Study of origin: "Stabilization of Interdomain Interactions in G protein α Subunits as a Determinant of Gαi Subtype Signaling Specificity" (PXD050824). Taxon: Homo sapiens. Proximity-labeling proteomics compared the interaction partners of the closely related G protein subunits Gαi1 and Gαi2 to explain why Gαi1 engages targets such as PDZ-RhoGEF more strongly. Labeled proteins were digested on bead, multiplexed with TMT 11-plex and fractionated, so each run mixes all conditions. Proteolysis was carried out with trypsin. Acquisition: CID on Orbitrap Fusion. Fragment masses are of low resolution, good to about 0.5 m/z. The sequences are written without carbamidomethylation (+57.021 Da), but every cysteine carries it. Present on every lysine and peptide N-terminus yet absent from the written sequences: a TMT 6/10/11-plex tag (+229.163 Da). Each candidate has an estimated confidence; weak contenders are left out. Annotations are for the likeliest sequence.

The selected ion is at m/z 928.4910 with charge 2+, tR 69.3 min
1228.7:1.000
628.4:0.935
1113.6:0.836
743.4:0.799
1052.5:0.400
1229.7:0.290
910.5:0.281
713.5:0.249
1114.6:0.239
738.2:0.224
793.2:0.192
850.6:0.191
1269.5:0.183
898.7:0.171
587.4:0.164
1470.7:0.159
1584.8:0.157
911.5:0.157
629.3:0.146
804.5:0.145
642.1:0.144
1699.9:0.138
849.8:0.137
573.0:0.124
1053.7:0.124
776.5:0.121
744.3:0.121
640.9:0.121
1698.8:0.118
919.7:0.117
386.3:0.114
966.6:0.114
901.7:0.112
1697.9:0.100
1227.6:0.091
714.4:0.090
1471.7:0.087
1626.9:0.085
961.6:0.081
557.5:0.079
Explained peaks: 386.3: y3 +NPR | 628.4: y5 +IE | 743.4: y6 +D | 1052.5: y9 +PPD | 1269.5: y11 +GC | 587.4: b1 +K | 804.5: b3 +GC | 901.7: b4 +P | 1113.6: b6 +PD | 557.5: b6++ | 1228.7: b7 +D | 1470.7: b9 +IE | 1584.8: b10 +N | 793.2: b10++ | 776.5: a3 | 919.7: precursor-H2O++ | 629.3: y5 iso1 | 744.3: y6 iso1 | 1053.7: y9 iso1 | 1114.6: b6 iso1 | 1229.7: b7 iso1 | 1471.7: b9 iso1
Likeliest peptide: KGCPPDDIENPR [99%]
Modifications: only the fixed ones
Formula: C73[13C]8H132N20[15N]2O25S
Error: +0.6 ppm
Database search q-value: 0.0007
Species: Homo sapiens
Neutral mass: 1854.967 Da
Stretches of unproven order: G2-C3, P5-D6, I8-E9, P11-R12